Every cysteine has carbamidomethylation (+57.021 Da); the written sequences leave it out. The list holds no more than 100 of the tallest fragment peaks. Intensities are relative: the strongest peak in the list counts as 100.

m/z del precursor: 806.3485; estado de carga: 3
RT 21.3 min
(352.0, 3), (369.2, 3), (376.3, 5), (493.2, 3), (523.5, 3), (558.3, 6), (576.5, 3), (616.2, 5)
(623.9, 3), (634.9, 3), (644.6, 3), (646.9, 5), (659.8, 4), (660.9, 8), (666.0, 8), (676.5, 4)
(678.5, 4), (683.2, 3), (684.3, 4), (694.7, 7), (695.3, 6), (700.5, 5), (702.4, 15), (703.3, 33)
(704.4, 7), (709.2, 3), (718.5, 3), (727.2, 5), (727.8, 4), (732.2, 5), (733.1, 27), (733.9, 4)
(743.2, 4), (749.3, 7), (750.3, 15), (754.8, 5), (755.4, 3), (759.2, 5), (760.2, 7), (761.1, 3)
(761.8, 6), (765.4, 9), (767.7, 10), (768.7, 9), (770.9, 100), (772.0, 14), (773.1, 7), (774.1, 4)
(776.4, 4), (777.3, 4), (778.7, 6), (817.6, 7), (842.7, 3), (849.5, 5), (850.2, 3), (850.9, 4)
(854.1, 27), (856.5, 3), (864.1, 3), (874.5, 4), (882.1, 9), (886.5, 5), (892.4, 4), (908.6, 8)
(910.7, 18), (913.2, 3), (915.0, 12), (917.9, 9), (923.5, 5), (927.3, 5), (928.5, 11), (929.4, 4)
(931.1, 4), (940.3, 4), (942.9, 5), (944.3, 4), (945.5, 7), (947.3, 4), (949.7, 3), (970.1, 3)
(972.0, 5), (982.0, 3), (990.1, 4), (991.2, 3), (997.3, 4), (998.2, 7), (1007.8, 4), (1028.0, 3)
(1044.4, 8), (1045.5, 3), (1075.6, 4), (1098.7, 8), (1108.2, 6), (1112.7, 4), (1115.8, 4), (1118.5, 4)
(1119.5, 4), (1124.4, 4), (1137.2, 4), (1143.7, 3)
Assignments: 376.3 (y3+), 702.4 (y6+), 945.5 (y8+), 767.7 (y15++), 854.1 (y17++), 917.9 (y18++), 733.1 (y21+++), 928.5 (y8-NH3+), 750.3 (b7-H2O+), 929.4 (y8-NH3+ 13C)
Proposed peptide: GM[+31.9898]DSCKGDSGGAFAVQDPNDKTK, 0.85
PTMs: dioxidation on M2 | Precursor error: -1.4 ppm | Bond coverage: 7 of 22 | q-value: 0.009 | Taxon: Homo sapiens | Observed mass: 2416.024 Da | Residues the ladder does not order: G1-M2, D3-C5, G7-D8, S9-V15, Q16-D17, P18-D20, K21-K23

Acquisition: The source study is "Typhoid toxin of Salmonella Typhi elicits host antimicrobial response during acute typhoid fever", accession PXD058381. Organism(s): Homo sapiens. Conditions of this sample: material: blood plasma, immunodepleted of 14 abundant proteins. Digestion was done with trypsin. Spectra were recorded on LTQ Orbitrap Elite using CID fragmentation. Fragment masses are of low resolution, good to about 0.5 m/z.